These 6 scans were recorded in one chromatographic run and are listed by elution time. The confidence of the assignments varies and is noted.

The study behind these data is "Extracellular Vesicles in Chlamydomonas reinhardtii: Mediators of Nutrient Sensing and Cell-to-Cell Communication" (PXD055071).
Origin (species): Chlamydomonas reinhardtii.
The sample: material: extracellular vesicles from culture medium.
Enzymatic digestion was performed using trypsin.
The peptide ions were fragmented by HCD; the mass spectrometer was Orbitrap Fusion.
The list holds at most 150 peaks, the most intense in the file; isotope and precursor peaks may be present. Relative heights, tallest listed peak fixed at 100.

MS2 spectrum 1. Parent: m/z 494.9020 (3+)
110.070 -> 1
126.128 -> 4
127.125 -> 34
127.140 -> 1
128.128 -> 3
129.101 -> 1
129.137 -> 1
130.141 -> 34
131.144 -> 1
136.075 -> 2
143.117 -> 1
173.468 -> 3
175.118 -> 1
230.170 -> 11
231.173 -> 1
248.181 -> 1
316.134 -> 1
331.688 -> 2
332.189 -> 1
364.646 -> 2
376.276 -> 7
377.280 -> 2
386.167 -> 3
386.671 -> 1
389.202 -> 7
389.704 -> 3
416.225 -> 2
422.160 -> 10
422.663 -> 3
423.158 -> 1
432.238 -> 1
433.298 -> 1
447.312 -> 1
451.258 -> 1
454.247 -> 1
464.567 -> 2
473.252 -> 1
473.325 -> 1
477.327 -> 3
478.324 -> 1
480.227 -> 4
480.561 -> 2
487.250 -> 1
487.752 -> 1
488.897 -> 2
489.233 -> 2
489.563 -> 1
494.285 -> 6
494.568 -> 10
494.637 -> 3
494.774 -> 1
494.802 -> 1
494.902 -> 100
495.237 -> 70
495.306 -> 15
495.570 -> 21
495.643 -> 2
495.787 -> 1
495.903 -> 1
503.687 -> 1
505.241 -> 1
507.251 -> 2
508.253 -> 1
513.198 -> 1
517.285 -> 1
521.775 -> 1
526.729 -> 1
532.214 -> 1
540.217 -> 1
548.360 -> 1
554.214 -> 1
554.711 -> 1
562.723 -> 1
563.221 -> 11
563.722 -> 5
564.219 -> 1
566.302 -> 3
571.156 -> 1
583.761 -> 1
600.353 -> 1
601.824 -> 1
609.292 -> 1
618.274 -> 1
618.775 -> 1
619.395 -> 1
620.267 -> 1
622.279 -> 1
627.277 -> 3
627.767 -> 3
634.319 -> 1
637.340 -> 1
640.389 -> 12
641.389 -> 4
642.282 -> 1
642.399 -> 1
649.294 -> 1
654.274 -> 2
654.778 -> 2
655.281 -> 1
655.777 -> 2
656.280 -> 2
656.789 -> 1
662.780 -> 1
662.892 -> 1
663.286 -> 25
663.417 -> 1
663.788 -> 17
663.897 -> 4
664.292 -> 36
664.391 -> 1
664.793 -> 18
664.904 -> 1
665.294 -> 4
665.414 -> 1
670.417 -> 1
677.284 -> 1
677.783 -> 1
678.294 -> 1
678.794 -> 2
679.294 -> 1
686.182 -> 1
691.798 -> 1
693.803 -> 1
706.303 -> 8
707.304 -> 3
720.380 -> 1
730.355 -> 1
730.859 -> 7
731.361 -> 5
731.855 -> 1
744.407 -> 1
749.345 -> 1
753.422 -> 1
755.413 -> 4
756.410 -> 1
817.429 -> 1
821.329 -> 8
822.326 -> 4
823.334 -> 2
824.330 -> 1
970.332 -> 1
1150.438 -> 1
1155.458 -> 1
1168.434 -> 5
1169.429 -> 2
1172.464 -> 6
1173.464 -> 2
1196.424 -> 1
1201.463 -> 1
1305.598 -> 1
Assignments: 376.276 y1 +K[TMT6plex], 477.327 y2 +T, 640.389 y3 +Y, 389.202 y4²⁺ +D[Cation:Na], 526.729 y6²⁺ +C[Carbamidomethyl]D, 583.761 y7²⁺ +N, 706.303 b4, 488.897 precursor-H2O³⁺, 494.902 precursor³⁺, 136.075 Imm-Y, 230.170 cleaved tag, 126.128 reporter ion, 127.125 reporter ion, 128.128 reporter ion, 129.137 reporter ion, 130.141 reporter ion, 131.144 reporter ion, 231.173 cleaved tag isotope, 377.280 y1 isotope, 389.704 y4²⁺ isotope, 489.233 precursor-H2O³⁺ isotope, 489.563 precursor-H2O³⁺ 2nd isotope, 495.237 precursor³⁺ isotope, 495.570 precursor³⁺ 2nd isotope, 495.903 precursor³⁺ 3rd isotope, 641.389 y3 isotope, 707.304 b4 isotope
Candidates:
1) [TMT6plex]-SNC[Carbamidomethyl]DDYTK[TMT6plex] plus a sodium ion in place of a proton (+21.982 Da), site not determined: 90%

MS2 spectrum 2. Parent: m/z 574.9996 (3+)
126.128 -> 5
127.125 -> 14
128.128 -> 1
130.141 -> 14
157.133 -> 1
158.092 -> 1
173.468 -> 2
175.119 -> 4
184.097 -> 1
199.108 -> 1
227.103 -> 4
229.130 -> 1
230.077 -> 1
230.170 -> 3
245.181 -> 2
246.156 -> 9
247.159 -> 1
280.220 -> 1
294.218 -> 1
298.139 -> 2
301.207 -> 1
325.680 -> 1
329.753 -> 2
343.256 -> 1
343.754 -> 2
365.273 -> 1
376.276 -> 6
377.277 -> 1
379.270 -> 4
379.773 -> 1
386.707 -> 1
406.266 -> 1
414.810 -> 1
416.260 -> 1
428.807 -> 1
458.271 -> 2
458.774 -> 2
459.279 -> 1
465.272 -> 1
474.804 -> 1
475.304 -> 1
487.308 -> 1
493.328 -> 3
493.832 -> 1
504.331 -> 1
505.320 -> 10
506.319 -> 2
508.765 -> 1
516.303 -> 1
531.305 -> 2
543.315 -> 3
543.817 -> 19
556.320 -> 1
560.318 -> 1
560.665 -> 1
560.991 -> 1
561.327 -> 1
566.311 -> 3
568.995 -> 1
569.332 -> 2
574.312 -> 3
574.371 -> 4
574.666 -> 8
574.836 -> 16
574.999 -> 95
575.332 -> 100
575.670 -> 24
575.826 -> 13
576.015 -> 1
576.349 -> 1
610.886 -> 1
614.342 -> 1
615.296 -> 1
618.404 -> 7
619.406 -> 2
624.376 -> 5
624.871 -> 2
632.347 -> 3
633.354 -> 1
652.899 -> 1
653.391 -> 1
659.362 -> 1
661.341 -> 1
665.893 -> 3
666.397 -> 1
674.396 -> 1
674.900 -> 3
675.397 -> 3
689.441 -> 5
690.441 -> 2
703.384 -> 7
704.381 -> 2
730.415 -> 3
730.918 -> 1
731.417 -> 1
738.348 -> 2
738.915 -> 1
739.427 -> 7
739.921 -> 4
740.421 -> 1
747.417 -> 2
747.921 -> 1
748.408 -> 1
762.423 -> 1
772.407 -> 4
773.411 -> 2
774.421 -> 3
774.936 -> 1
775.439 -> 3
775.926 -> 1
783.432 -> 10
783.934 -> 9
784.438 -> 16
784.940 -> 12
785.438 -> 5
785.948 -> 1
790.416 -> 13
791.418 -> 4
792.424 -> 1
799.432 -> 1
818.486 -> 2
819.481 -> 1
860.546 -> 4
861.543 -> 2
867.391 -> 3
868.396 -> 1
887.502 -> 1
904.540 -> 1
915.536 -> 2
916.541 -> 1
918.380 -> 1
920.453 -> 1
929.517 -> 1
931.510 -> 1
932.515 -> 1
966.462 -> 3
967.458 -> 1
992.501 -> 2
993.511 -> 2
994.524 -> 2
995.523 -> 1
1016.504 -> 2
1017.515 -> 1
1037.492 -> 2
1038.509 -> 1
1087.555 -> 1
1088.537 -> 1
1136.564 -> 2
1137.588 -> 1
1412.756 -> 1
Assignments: 175.119 y1 +R, 246.156 y2 +A, 738.348 y6, 867.391 y7 +E, 966.462 y8 +V, 1037.492 y9 +A, 1136.564 y10 +V, 294.218 b1²⁺ +[TMT6plex]-K[TMT6plex], 343.754 b2²⁺ +V, 379.270 b3²⁺ +A, 428.807 b4²⁺ +V, 493.328 b5²⁺ +E, 624.376 b7²⁺ +M[Dioxidation]V, 674.900 b8²⁺ +T, 739.427 b9²⁺ +E, 774.936 b10²⁺ +A, 158.092 y1-NH3, 229.130 y2-NH3, 665.893 b8-H2O²⁺, 730.415 b9-H2O²⁺, 568.995 precursor-H2O³⁺, 569.332 precursor-NH3³⁺, 574.999 precursor³⁺, 230.170 cleaved tag, 126.128 reporter ion, 127.125 reporter ion, 128.128 reporter ion, 130.141 reporter ion, 247.159 y2 isotope, 379.773 b3²⁺ isotope, 493.832 b5²⁺ isotope, 575.332 precursor³⁺ isotope, 575.670 precursor³⁺ 2nd isotope, 666.397 b8-H2O²⁺ isotope, 675.397 b8²⁺ isotope, 730.918 b9-H2O²⁺ isotope, 731.417 b9-H2O²⁺ 2nd isotope, 868.396 y7 isotope, 967.458 y8 isotope
Candidates:
1) [TMT6plex]-K[TMT6plex]VAVEM[Dioxidation]VTEAR: 90%
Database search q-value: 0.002 | Stretches of unproven order: M6-V7

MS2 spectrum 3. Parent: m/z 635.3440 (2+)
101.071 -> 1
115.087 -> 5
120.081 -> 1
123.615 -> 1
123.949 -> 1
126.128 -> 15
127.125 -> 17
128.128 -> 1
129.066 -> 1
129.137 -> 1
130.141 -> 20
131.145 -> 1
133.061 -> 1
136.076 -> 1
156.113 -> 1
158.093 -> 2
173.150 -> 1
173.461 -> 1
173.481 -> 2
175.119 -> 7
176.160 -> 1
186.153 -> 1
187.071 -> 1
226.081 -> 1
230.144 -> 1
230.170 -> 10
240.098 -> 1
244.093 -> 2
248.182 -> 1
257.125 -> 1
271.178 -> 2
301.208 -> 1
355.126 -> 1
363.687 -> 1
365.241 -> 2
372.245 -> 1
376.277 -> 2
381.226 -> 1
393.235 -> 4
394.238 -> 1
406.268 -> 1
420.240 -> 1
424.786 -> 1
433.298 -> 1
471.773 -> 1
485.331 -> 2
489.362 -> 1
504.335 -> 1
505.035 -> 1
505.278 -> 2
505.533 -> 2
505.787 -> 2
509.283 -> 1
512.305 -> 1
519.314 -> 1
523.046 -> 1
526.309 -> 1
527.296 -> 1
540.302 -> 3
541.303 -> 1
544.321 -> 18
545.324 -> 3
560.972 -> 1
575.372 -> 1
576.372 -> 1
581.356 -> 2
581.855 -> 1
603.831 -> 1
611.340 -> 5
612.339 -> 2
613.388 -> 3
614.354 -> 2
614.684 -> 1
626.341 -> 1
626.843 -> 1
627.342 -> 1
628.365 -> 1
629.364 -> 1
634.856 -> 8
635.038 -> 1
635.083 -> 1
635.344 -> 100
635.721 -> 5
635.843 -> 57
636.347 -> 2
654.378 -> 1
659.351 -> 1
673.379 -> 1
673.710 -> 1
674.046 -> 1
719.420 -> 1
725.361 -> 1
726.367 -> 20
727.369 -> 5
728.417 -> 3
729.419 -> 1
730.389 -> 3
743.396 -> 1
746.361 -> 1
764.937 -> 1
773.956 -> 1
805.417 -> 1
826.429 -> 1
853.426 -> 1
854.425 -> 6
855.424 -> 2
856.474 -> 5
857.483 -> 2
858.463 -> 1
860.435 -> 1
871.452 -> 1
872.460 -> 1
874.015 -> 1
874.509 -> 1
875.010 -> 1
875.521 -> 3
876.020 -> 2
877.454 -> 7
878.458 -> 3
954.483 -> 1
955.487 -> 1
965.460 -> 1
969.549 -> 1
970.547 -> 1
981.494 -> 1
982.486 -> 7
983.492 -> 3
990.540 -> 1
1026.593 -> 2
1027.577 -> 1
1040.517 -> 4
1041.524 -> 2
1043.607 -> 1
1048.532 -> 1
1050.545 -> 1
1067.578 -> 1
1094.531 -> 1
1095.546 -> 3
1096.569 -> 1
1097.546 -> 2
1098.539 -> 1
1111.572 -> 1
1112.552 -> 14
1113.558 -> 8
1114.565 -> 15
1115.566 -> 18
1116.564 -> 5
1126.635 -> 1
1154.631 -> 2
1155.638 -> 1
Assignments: 175.119 y1 +R, 544.321 y4 +QQL, 659.351 y5 +D, 730.389 y6 +A, 877.454 y7 +F, 393.235 b1 +[TMT6plex]-Y, 540.302 b2 +F, 611.340 b3 +A, 726.367 b4 +D, 854.425 b5 +Q, 982.486 b6 +Q, 158.093 y1-NH3, 271.178 y2-NH3, 526.309 y4-H2O, 527.296 y4-NH3, 860.435 y7-NH3, 965.460 b6-NH3, 365.241 a1, 512.305 a2, 826.429 a5, 626.341 precursor-H2O²⁺, 635.344 precursor²⁺, 101.071 Imm-Q, 120.081 Imm-F, 136.076 Imm-Y, 230.170 cleaved tag, 126.128 reporter ion, 127.125 reporter ion, 128.128 reporter ion, 129.137 reporter ion, 130.141 reporter ion, 131.145 reporter ion, 394.238 b1 isotope, 541.303 b2 isotope, 545.324 y4 isotope, 612.339 b3 isotope, 626.843 precursor-H2O²⁺ isotope, 627.342 precursor-H2O²⁺ 2nd isotope, 635.843 precursor²⁺ isotope, 636.347 precursor²⁺ 2nd isotope, 727.369 b4 isotope, 855.424 b5 isotope, 878.458 y7 isotope, 983.492 b6 isotope
Candidates:
1) [TMT6plex]-YFADQQLR: 99%
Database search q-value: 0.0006 | Termini: one end was not made by the enzyme | Stretches of unproven order: none

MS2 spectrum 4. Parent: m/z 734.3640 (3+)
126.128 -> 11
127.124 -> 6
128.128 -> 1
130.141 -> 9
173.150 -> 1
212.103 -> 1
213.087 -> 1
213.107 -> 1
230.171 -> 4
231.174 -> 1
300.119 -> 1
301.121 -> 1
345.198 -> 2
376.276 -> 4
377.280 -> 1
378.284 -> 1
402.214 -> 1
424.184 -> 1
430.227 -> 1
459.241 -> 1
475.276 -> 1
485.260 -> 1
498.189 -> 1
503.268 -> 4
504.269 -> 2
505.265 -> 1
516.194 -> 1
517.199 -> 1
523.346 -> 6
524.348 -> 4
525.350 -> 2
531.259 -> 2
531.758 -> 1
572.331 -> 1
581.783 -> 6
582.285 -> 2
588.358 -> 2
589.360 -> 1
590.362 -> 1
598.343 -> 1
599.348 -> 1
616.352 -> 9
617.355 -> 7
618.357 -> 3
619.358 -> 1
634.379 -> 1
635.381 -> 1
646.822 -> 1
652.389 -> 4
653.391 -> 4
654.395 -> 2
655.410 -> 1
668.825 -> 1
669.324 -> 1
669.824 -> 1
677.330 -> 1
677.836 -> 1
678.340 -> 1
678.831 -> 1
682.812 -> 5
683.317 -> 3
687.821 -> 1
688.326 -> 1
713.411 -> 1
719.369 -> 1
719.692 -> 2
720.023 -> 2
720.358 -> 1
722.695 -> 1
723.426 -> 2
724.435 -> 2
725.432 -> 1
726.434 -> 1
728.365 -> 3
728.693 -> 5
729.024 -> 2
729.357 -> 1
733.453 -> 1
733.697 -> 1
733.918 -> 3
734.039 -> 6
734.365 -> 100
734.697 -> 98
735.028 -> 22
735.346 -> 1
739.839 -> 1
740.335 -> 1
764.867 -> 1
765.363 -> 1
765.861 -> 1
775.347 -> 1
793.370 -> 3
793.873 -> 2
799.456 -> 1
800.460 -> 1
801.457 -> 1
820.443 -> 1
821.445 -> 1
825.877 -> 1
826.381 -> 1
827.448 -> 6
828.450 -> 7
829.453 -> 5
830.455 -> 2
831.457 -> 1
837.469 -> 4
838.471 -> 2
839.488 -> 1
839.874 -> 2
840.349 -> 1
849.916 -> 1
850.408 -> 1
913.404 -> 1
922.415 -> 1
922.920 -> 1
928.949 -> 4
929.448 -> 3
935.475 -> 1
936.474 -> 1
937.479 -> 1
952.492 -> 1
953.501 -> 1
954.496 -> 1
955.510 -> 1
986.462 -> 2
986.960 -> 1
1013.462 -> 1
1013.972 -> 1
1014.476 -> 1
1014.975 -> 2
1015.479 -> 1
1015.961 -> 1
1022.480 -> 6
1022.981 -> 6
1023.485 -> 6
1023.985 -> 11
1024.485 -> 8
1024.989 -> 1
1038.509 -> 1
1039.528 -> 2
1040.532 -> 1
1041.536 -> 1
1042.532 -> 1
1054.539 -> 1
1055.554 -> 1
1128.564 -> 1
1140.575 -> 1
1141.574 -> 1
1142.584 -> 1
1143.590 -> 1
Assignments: none
Candidates: no confident match

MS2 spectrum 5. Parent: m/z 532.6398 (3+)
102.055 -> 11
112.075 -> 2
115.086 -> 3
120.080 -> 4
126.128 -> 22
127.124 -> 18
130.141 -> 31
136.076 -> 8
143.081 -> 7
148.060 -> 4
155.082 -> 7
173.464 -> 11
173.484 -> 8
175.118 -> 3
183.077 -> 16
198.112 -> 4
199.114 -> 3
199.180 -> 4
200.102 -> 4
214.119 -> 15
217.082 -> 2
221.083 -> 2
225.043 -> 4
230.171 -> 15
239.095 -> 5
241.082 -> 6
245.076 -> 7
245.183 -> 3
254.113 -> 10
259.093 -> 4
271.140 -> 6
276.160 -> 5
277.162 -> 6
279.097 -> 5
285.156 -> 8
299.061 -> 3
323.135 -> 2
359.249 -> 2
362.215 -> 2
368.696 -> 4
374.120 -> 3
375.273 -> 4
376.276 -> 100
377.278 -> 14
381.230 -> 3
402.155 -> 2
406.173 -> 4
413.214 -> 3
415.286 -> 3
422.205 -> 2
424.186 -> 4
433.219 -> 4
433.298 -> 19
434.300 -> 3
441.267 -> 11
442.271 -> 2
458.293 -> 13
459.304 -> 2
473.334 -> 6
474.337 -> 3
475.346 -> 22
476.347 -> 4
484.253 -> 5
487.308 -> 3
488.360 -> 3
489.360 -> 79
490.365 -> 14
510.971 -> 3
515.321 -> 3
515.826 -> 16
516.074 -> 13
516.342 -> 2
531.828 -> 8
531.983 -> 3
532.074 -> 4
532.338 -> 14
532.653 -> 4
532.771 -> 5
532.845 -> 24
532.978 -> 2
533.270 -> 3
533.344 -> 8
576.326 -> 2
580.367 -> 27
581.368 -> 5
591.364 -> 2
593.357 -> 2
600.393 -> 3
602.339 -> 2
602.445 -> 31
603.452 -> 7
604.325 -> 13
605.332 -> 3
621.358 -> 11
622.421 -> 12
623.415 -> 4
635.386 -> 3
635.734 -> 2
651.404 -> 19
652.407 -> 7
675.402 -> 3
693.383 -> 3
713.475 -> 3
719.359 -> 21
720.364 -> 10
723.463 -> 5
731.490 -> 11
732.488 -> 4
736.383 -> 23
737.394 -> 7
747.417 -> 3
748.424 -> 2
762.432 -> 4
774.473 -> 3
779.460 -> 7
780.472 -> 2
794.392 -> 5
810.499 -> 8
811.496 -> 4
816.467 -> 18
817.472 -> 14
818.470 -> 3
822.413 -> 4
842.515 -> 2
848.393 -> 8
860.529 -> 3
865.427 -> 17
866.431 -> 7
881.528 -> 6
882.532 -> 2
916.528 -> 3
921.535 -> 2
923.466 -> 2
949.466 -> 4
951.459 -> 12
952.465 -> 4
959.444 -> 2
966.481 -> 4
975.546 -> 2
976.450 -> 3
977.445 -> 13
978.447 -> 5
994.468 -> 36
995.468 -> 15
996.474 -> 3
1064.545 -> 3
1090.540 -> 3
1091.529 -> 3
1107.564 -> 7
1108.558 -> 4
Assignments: 376.276 y1 +K[TMT6plex], 489.360 y2 +L, 245.183 y2²⁺, 602.445 y3 +L, 731.490 y4 +E, 860.529 y5 +E, 736.383 b4, 865.427 b5 +E, 994.468 b6 +E, 1107.564 b7 +L, 359.249 y1-NH3, 713.475 y4-H2O, 842.515 y5-H2O, 593.357 y8-H2O²⁺, 976.450 b6-H2O, 102.055 Imm-E, 230.171 cleaved tag, 126.128 reporter ion, 127.124 reporter ion, 130.141 reporter ion, 377.278 y1 isotope, 490.365 y2 isotope, 603.452 y3 isotope, 732.488 y4 isotope, 866.431 b5 isotope, 995.468 b6 isotope, 996.474 b6 2nd isotope, 1108.558 b7 isotope
Candidates:
1) [TMT6plex]-M[Dioxidation]LTEEELLK[TMT6plex]: 90%
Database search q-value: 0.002 | Stretches of unproven order: M1-E4

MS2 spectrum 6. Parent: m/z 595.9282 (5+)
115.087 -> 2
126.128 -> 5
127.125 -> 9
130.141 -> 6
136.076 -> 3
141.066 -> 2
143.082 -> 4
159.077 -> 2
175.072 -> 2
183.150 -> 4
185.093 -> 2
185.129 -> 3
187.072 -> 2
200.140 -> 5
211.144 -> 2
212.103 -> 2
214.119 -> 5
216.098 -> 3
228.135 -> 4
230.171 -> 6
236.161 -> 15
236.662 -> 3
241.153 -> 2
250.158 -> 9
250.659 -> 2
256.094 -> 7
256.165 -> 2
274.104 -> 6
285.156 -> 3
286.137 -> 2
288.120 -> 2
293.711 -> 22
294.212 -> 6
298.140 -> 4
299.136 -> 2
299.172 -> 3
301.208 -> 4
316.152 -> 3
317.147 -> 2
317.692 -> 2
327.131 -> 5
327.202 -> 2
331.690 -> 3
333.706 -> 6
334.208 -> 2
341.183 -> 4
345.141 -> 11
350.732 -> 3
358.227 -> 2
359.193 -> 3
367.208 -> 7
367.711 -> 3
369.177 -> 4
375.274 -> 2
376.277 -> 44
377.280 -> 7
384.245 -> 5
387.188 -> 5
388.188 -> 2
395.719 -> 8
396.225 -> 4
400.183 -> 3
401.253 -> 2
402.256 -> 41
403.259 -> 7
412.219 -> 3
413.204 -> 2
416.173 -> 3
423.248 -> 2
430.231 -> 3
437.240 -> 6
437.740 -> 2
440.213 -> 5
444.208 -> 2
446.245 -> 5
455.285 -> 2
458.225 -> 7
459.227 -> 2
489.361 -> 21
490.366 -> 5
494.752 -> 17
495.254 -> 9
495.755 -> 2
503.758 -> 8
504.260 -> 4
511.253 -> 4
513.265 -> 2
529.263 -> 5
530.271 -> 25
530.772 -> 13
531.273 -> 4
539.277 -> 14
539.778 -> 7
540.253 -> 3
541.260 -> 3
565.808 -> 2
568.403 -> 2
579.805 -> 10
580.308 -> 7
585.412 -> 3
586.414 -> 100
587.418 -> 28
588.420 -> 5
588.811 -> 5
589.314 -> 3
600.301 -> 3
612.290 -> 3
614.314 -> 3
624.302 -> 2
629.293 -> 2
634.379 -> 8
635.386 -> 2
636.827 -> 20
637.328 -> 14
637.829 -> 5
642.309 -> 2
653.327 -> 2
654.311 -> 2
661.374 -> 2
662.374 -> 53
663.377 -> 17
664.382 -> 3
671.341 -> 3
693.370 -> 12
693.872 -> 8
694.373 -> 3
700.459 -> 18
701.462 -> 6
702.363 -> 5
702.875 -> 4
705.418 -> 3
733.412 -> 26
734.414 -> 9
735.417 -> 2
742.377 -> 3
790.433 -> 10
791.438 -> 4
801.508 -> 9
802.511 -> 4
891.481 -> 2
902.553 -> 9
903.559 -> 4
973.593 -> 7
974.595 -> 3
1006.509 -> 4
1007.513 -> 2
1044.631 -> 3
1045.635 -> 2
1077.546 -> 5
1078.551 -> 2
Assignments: 376.277 y1 +K[TMT6plex], 489.361 y2 +L, 586.414 y3 +P, 293.711 y3²⁺, 700.459 y4 +N, 350.732 y4²⁺, 801.508 y5 +T, 401.253 y5²⁺, 902.553 y6 +T, 973.593 y7 +A, 1044.631 y8 +A, 301.208 b1 +[TMT6plex]-A, 402.256 b2 +T, 662.374 b4 +PY, 733.412 b5 +A, 790.433 b6 +G, 891.481 b7 +T, 1006.509 b8 +D, 1077.546 b9 +A, 568.403 y3-H2O, 384.245 b2-H2O, 634.379 a4, 705.418 a5, 115.087 internal-AA-CO, 141.066 internal-GT-H2O, 143.082 internal-AA, 159.077 internal-GT, 183.150 internal-PL-CO, 185.129 internal-IA, 187.072 internal-DA, 200.140 internal-NI-CO, 211.144 internal-PL, 212.103 internal-NP, 214.119 internal-VN, 216.098 internal-TN, 228.135 internal-NI, 256.094 internal-GTD-H2O, 256.165 internal-IAA, 274.104 internal-GTD, 285.156 internal-AVN, 288.120 internal-TDA, 298.140 internal-N[Deamidated]SL-H2O, 299.136 internal-TTN-H2O, 299.172 internal-NIA, 316.152 internal-N[Deamidated]SL, 317.147 internal-TTN, 327.202 internal-VNI, 345.141 internal-AGTD, 387.188 internal-TDAV, 400.183 internal-DAVN, 136.076 Imm-Y, 230.171 cleaved tag, 126.128 reporter ion, 127.125 reporter ion, 130.141 reporter ion, 294.212 y3²⁺ isotope, 377.280 y1 isotope, 403.259 b2 isotope, 490.366 y2 isotope, 587.418 y3 isotope, 588.420 y3 2nd isotope, 635.386 a4 isotope, 663.377 b4 isotope, 664.382 b4 2nd isotope, 701.462 y4 isotope, 734.414 b5 isotope, 735.417 b5 2nd isotope, 791.438 b6 isotope, 802.511 y5 isotope, 903.559 y6 isotope, 974.595 y7 isotope, 1007.513 b8 isotope, 1045.635 y8 isotope, 1078.551 b9 isotope
Candidates:
1) [TMT6plex]-ATPYAGTDAVNIAAAN[Deamidated]SLAATTNPLK[TMT6plex]: 45%
2) [TMT6plex]-ATPYAGTDAVN[Deamidated]IAAANSLAATTNPLK[TMT6plex]: 45%